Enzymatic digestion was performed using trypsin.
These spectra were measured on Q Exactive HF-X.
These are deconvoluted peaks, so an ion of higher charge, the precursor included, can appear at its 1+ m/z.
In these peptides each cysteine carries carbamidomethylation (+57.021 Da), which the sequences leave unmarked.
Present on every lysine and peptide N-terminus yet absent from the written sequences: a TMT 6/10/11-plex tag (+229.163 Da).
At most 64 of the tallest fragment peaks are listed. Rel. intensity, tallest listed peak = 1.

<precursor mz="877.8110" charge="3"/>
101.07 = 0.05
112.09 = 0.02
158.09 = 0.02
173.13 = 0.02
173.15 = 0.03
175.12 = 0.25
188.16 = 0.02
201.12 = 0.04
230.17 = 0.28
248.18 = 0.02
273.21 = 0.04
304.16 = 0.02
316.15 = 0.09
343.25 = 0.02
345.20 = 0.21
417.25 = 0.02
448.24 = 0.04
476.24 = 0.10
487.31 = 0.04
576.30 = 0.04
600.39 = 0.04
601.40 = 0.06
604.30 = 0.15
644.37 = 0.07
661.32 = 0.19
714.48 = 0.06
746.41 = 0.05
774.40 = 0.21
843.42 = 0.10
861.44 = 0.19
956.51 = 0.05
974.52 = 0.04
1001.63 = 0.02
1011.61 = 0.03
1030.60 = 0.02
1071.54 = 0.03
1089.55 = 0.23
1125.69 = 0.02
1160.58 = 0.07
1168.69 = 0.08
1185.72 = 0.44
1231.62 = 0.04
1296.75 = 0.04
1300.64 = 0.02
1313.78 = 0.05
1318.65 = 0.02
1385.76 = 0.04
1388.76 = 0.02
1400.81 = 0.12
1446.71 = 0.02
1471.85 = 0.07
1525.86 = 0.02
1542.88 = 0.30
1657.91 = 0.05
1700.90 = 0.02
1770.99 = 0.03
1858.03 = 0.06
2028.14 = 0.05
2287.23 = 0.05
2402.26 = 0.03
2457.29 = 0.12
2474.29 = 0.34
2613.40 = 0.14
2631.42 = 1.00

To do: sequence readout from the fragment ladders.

The precursor is at m/z 877.8110, its charge is 3+, and its neutral mass is 2630.411 Da.

With water plus a proton (19.018) as the starting point, the y ladder from the C-terminus reads:
y1 175.12: +156.10 = R
y2 304.16: +129.04 = E
y3 417.25: +113.09 = L/I
y ion 644.37: +227.12 = a gap that could be A + R, or L/I + N, or Q + V
y ion 1001.63: +357.26 = K(+229.16)
y ion 1185.72: +184.09 = a gap that could be P + S
y ion 1313.78: +128.06 = Q
y ion 1400.81: +87.03 = S
y ion 1471.85: +71.04 = A
y ion 1542.88: +71.03 = A
y ion 1657.91: +115.03 = D
y ion 1770.99: +113.08 = L/I
y ion 1858.03: +87.04 = S
y ion 2028.14: +170.11 = a gap that could be A + V, or G + L/I
y ion 2287.23: +259.09 = a gap that could be C(+57.02) + V, or M + Q
Remainder from the last y ion to MH+: 344.19 = D with the terminal +229.16

Reading the b ions from the N-terminus, with a proton (1.007) as the start:
b1 345.20: +344.19 = D with the terminal +229.16
b2 476.24: +131.04 = M
b3 604.30: +128.06 = Q
b4 661.32: +57.02 = G
b5 774.40: +113.08 = L/I
b6 861.44: +87.04 = S
b7 974.52: +113.08 = L/I
b8 1089.55: +115.03 = D
b9 1160.58: +71.03 = A
b10 1231.62: +71.04 = A
b11 1318.65: +87.03 = S
b12 1446.71: +128.06 = Q

That gives DMQGLSLDAASQ[184.09]K[227.12]LER; these steps do not settle the rest. L = Leu or Ile.

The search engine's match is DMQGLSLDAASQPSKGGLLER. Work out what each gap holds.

The gap of 184.09 is PS, calculated 184.085.
The gap of 227.12 is GGL, calculated 227.127.
Whole peptide: calculated 2630.410 Da, measured 2630.411.

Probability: 99%
Peak assignments: 101.07: Imm-Q; 112.09: Imm-R-NH3; 158.09: y1-NH3; 173.13: int LS-CO; 175.12: y1; 201.12: int LS; 230.17: intact tag; 304.16: y2; 316.15: int SLD; 345.20: b1; 417.25: y3; 448.24: a2; 476.24: b2; 576.30: a3; 604.30: b3; 644.37: y6; 661.32: b4; 746.41: a5; 774.40: b5; 843.42: b6-H2O; 861.44: b6; 956.51: b7-H2O; 974.52: b7; 1001.63: y7; 1071.54: b8-H2O; 1089.55: b8; 1160.58: b9; 1168.69: y9-NH3; 1185.72: y9; 1231.62: b10; 1296.75: y10-NH3; 1300.64: b11-H2O; 1313.78: y10; 1318.65: b11; 1400.81: y11; 1446.71: b12; 1471.85: y12; 1525.86: y13-NH3; 1542.88: y13; 1657.91: y14; 1770.99: y15; 1858.03: y16; 2028.14: y18; 2287.23: y20; 2631.42: parent